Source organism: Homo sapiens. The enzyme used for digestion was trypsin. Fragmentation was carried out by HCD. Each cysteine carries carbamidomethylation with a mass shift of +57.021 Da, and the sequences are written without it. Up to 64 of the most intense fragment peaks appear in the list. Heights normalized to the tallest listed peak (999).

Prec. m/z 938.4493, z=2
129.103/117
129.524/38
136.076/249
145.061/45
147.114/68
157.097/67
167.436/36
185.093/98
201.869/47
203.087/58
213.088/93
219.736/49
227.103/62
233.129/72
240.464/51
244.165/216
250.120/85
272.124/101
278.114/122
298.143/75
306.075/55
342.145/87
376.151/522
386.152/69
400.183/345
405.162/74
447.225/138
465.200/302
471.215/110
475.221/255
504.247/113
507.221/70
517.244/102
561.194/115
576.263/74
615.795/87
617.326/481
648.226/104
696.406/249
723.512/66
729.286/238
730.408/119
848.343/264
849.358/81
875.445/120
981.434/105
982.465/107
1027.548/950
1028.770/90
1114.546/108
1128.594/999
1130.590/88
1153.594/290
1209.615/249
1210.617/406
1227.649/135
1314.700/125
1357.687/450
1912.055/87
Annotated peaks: 129.103 = y1-H2O, 147.114 = y1, 298.143 = internal PEA, 504.247 = y4, 617.326 = y5, 730.408 = y6, 1027.548 = y9, 1128.594 = y10, 1210.617 = y11-NH3, 1227.649 = y11, 1314.700 = y12
Matches: {"[Acetyl]-SGSQCSVTPEAILNNEK": "99%"}
Chemical formula: C76H126N22O31S; Monoisotopic mass: 1874.8680 Da; Mass error: +8.5 ppm; Intensity explained: 35%; Backbone bonds with an ion: 8 of 16; Taxon: Homo sapiens